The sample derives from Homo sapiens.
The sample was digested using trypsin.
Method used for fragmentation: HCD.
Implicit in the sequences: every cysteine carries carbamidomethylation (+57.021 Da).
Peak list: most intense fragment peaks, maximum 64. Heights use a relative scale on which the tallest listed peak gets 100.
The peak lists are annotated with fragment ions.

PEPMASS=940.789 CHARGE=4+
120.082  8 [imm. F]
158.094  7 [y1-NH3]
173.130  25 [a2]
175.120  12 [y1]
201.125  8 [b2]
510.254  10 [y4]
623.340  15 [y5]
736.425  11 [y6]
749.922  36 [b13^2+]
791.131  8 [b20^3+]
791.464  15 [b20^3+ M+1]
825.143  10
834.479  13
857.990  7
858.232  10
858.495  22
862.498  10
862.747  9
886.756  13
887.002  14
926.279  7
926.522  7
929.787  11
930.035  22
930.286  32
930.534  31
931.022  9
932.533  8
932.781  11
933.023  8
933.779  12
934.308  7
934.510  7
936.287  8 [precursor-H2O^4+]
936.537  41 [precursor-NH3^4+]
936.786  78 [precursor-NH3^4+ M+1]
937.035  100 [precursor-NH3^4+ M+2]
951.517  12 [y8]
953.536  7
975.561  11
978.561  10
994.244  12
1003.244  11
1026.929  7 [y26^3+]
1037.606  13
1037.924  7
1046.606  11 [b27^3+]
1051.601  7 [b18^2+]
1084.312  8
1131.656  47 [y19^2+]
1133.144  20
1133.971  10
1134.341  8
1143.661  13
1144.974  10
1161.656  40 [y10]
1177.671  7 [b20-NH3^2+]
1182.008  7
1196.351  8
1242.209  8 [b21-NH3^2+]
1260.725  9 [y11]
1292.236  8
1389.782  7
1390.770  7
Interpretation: SLNPNRVTFKANRPFLVFIREVPLNTIIFMGR
Confidence in the match: 0.90
Lower-ranked matches: nothing close
Elemental formula: C174H279N49O42S
Cleavages seen: 12 of 31
From protein: Antithrombin-III (SERPINC1, P01008)
Organism: Homo sapiens
Observed mass: 3759.127 Da
Stretches of unproven order: S1-L2, N3-R6, V7-R13, P14-F18, I19-R20, P23-L24, N25-T26, F29-G31